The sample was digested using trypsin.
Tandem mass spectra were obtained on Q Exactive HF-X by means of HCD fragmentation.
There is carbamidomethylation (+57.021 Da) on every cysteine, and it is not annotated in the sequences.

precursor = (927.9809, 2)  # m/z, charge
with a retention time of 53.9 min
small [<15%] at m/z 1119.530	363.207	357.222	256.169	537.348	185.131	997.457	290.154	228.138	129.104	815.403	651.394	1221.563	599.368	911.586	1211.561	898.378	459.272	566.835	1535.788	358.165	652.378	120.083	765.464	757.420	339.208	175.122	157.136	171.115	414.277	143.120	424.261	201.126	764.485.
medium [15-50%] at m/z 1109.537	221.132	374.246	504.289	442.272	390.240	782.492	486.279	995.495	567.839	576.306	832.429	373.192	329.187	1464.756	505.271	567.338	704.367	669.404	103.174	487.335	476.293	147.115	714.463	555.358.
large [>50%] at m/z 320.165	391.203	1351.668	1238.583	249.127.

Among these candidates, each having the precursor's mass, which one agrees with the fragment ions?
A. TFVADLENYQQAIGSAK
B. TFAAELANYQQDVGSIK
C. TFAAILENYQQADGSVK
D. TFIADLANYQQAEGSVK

TFAAILENYQQADGSVK, candidate C.

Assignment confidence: 0.99
Ions assigned:
120.083: imm. F
129.104: y1-H2O
147.115: y1
157.136: internal AI-CO
185.131: internal AI
221.132: a2
249.127: b2
256.169: internal AAI
290.154: internal FAA
320.165: b3
363.207: a4
373.192: b4-H2O
390.240: y4
391.203: b4
476.293: a5
486.279: b5-H2O
504.289: b5
505.271: y5
576.306: y6
599.368: b6-H2O
704.367: y7
815.403: y8-NH3
832.429: y8
995.495: y9
1109.537: y10
1221.563: y11-NH3
1238.583: y11
1351.668: y12
1464.756: y13
1535.788: y14